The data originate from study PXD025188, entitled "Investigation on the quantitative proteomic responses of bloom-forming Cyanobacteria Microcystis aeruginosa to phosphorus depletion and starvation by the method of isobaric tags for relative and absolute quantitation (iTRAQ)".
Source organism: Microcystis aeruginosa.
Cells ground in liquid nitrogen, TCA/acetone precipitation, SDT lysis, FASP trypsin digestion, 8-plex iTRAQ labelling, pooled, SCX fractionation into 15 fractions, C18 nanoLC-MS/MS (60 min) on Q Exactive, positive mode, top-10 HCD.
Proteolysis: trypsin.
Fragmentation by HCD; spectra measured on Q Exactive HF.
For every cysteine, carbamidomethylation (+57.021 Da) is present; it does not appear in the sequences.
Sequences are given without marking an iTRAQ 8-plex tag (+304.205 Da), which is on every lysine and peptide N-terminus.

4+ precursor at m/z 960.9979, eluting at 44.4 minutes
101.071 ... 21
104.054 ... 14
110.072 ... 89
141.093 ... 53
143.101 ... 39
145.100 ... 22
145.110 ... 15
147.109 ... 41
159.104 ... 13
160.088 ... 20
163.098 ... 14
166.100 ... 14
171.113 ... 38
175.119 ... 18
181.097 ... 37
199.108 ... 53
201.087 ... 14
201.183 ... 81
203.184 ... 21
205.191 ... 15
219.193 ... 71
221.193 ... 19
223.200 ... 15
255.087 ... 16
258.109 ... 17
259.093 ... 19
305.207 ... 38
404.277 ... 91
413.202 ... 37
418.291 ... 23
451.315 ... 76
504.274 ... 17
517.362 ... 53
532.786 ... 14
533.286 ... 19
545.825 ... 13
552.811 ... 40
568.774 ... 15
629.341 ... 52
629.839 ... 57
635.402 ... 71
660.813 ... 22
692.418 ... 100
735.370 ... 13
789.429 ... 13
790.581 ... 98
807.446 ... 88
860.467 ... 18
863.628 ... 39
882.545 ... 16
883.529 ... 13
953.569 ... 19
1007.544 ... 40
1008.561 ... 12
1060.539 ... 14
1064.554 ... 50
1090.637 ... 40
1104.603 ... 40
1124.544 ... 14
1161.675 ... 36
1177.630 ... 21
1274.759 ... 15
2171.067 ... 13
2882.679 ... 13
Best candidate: VINDNFGLAEGLMTTVHSMTATQPTVDGPSK via the M+1 peak, strong
PTMs: only the fixed ones
Formula: C152[13C]14H271N43[15N]2O54S2
Monoisotopic mass: 3838.9695 Da
Bonds covered: 12 of 30
Species: Microcystis aeruginosa
Interpreted peaks:
mz,ion
101.071,immonium Q
104.054,immonium M
110.072,immonium H
404.277,b1+
413.202,int(PTVD)
451.315,y1+
504.274,y7++
517.362,b2+
552.811,y8++
635.402,y3+
692.418,y4+
789.429,y5-H2O+
807.446,y5+
860.467,b5+
1007.544,b6+
1064.554,b7+
1104.603,y8+
1177.630,b8+